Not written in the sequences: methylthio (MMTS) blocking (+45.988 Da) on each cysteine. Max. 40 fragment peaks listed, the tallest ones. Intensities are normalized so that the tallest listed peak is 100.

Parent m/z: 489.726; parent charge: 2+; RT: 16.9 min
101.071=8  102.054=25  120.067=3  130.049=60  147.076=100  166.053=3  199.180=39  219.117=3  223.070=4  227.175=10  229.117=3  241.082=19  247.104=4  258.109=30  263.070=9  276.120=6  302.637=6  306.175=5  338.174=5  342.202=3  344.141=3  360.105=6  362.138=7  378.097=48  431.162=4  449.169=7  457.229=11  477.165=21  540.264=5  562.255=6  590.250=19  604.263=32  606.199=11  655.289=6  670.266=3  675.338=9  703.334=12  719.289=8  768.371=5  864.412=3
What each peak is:
y1: 147.076
y2: 276.120
b2: 227.175
b3: 342.202
b4: 457.229
b5: 604.263
b6: 703.334
y1-NH3: 130.049
y2-H2O: 258.109
b5-CH4SO: 540.264
a2: 199.180
a6: 675.338
ID internal: 229.117
DM(+15.99) internal: 263.070
DM(+15.99)V internal: 362.138
DDM(+15.99) internal: 378.097
DDM(+15.99)V internal: 477.165
immonium Q: 101.071
immonium E: 102.054
Leading candidate: IIDDM(+15.99)VEQ
Confidence in the match: almost certain, 99%
Modifications: oxidation on M5
Calculated mass: 977.4376 Da
Cleavages seen: 6 of 7
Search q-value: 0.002
From protein: Mucin-7 (MUC7, Q8TAX7)
Residues: 370-377
Protein's organism: Homo sapiens
Precursor neutral mass: 977.437 Da
Residues the ladder does not order: none

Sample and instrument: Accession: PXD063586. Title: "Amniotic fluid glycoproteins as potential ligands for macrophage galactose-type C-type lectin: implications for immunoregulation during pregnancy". The biological material was derived from Homo sapiens. Recorded for this sample: material: amniotic fluid. Proteins were subjected to digestion with trypsin. Note that the instrument was Orbitrap Exploris 480.